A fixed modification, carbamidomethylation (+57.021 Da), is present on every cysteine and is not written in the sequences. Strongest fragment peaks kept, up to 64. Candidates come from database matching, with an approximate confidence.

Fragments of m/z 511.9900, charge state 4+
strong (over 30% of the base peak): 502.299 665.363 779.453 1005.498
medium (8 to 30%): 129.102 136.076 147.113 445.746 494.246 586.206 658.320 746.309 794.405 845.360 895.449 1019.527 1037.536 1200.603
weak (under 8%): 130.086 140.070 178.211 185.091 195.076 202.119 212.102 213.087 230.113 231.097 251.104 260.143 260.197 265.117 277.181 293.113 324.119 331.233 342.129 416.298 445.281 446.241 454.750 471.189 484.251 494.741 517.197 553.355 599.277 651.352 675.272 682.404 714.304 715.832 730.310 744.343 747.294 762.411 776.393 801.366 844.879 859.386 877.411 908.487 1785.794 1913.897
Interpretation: MKPSGGGDDYEEPEHLRK - near certain, 99%
Modified residues: none | Precursor mass error: -0.5 ppm | Matched intensity: 50% | Taxon: Trichoplusia ni
Ions assigned: y1 at 147.113; y3 at 416.298; y4 at 553.355; y4 2+ at 277.181; y5 at 682.404; y6 at 779.453; y7 at 908.487; y7 2+ at 454.750; y8 at 1037.536; y9 at 1200.603; y10 2+ at 658.320; y11 2+ at 715.832; y12 2+ at 744.343; y14 2+ at 801.366; y15 2+ at 844.879; y16 at 1785.794; y17 at 1913.897; b2 at 260.143; b8 at 730.310; b9 at 845.360; y1-H2O at 129.102; y1-NH3 at 130.086; y5-NH3 at 665.363; y7-H2O 2+ at 445.746; y7-NH3 2+ at 446.241; y8-H2O at 1019.527; int. PS at 185.091; int. YE-CO at 265.117; int. YE at 293.113; imm Y at 136.076

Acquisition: Species in the dataset: Spodoptera frugiperda and Trichoplusia ni. Protein cleavage by trypsin. Fragment peaks have been charge-reduced to 1+ wherever their charge could be determined.